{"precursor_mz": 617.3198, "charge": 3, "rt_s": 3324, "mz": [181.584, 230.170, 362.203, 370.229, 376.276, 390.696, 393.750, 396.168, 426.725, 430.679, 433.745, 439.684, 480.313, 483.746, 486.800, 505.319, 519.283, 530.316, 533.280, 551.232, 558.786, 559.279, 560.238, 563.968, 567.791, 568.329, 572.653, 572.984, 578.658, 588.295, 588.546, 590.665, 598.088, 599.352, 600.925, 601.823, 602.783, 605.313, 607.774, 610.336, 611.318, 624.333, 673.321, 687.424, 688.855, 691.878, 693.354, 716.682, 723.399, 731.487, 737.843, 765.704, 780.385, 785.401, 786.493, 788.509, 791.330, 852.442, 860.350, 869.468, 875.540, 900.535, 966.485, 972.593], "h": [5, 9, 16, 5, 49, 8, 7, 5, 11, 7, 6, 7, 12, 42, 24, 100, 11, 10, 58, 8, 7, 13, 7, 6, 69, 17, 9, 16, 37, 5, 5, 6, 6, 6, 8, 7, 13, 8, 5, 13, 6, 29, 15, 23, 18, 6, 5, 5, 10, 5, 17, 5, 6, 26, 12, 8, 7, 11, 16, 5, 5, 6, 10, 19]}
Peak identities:
m/z 376.276: y1
m/z 505.319: y2
m/z 785.401: y4
m/z 480.313: b2
m/z 723.399: b4
m/z 362.203: b4 2+
m/z 852.442: b5
m/z 426.725: b5 2+
m/z 966.485: b6
m/z 483.746: b6 2+
m/z 533.280: b7 2+
m/z 673.321: b9 2+
m/z 737.843: b10 2+
m/z 687.424: y4-H3PO4
m/z 786.493: y5-H3PO4
m/z 393.750: y5-H3PO4 2+
m/z 900.535: y6-H3PO4
m/z 567.791: b8-H3PO4 2+
m/z 607.774: b8-H2O 2+
m/z 624.333: b9-H3PO4 2+
m/z 688.855: b10-H3PO4 2+
m/z 611.318: p-H2O 3+
m/z 230.170: tag ion
Peptide: [+229.1629]-IHQDENVS[+79.9663]IEK[+229.1629]
Confidence: 0.99
Molecular formula: C71[13C]8H131N18[15N]2O28P
Intensity explained: 59%
Protein match: Basal complex transmembrane protein 2 (PF3D7_0704100, C0H4K4)
Measured neutral mass: 1848.938 Da
Order taken from the database: I1-H2, Q3-D4, S8-I9

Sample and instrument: Sample species: Plasmodium falciparum 3D7. Conditions of this sample: strain: 3D7 DiCre PP7-HA:loxP; material: schizonts (saponin-lysed parasite pellet); medium: RPMI 1640 with Albumax II in human erythrocytes; extract: SMOAC phosphopeptide enrichment, basic reversed-phase fractionation; tmt channels: vehicle (DMSO) vs rapamycin-induced PP7 disruption, 5 each; fraction: fraction 4. The protein sample was treated with trypsin for digestion. For these measurements the instrument was Orbitrap Eclipse and fragmentation was done by CID.